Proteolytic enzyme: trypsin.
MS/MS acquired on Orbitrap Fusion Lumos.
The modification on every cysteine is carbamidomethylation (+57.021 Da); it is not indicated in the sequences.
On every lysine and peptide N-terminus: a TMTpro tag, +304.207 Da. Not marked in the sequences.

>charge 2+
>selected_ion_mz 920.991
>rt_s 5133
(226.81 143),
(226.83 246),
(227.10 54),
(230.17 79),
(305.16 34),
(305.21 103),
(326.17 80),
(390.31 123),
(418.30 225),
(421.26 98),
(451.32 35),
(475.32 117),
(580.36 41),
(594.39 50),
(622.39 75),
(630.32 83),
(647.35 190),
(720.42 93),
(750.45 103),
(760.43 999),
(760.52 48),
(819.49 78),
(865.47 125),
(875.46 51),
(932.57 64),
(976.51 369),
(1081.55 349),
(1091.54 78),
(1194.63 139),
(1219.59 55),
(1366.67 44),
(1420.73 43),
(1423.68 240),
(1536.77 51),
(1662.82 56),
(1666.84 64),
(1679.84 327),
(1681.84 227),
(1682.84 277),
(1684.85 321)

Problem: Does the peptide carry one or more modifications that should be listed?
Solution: No.

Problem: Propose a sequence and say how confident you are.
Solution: LGFQDTDLPEVFR 99%

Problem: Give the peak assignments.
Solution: {"227.10": "internal PE", "305.16": "y2-17", "305.21": "cleaved tag", "326.17": "internal DLP", "390.31": "a1", "418.30": "b1", "421.26": "y3", "475.32": "b2", "594.39": "a3", "622.39": "b3", "630.32": "y5-17", "647.35": "y5", "750.45": "b4", "760.43": "y6", "865.47": "b5", "875.46": "y7", "976.51": "y8", "1081.55": "b7", "1091.54": "y9", "1194.63": "b8", "1219.59": "y10", "1366.67": "y11", "1420.73": "b10", "1423.68": "y12"}

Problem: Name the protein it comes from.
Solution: TIGR04552 family protein (Bd1843, Q6MM05), residues 70 to 82.

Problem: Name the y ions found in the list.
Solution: y3, y5, y6, y7, y8, y9, y10, y11 and y12.

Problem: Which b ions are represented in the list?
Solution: b1, b2, b3, b4, b5, b7, b8 and b10.